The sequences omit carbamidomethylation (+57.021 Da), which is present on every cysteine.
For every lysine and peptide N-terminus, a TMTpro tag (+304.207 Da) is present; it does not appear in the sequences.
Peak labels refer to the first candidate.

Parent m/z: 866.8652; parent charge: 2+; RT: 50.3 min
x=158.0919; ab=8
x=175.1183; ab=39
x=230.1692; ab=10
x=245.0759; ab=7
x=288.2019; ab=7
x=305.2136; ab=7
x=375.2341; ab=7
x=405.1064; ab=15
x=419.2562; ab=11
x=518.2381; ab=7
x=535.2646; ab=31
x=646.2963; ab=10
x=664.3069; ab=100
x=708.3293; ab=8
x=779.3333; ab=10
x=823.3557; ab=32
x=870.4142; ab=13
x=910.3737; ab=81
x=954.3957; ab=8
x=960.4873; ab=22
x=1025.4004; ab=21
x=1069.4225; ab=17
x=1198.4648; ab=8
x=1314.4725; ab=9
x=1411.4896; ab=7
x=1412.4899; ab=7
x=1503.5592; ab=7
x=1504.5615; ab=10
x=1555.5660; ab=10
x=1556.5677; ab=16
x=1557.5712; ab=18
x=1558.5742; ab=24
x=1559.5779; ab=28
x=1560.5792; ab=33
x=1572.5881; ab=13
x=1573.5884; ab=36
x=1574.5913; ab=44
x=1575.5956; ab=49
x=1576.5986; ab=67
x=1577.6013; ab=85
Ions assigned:
ion	m/z
y1-17	158.0919
y1	175.1183
internal ED	245.0759
y2	288.2019
cleaved tag	305.2136
y3	375.2341
internal CED	405.1064
b1	419.2562
y4-17	518.2381
y4	535.2646
y5-18	646.2963
y5	664.3069
b3	708.3293
y6	779.3333
b4	823.3557
y7	910.3737
b5	954.3957
y8	1025.4004
b6	1069.4225
b7	1198.4648
y10	1314.4725
Putative peptide: NCEDMDECSIR (secure, 99%)
Elemental formula: C60[13C]7H110N18[15N]2O27S3
Error: -1.6 ppm
Backbone bonds with an ion: 9 of 10
From protein: Fibrillin-1 (FBN1, P35555)
Residues: 569-579
Protein's organism: Homo sapiens
Measured neutral mass: 1731.716 Da
Order not shown by the fragments: C2-E3

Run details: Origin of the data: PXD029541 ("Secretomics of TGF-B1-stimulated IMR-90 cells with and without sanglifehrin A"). Organism(s): Homo sapiens. Experimental condition: strain: IMR-90; material: lung fibroblast culture supernatant (secretome); method: TMT multiplexed, Orbitrap Fusion Lumos; extract: tryptic peptides. Proteolytic enzyme: trypsin.